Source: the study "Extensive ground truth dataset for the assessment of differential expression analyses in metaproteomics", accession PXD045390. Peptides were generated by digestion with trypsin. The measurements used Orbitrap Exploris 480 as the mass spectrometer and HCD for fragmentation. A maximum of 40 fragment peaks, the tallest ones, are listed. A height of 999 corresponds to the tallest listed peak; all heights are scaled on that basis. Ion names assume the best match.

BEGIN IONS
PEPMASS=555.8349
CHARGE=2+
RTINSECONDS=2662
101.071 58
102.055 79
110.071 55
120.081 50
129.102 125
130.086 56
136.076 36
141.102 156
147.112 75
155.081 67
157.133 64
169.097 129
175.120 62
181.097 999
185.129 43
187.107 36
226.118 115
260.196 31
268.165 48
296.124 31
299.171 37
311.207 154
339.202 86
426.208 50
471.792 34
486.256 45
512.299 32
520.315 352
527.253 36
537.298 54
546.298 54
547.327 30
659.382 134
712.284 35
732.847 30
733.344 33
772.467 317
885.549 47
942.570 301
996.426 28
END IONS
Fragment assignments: imm E at 102.055; y(1)-H2O at 129.102; y(1)-NH3 at 130.086; a(2) at 141.102; y(1) at 147.112; int PG at 155.081; b(2) at 169.097; b(3) at 226.118; int PGI at 268.165; a(4) at 311.207; b(4) at 339.202; y(8)^2 at 471.792; y(9)^2 at 520.315; y(4) at 546.298; y(5) at 659.382; y(6) at 772.467; y(7) at 885.549; y(8) at 942.570
Possible sequences:
1) APGIIIRNEK [99%]
Mods: none
Monoisotopic mass: 1109.6557 Da
Mass error: -0.4 ppm
Matched intensity: 55%
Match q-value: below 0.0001
Neutral mass: 1109.655 Da
Order not fixed by the main ion series: R7-E9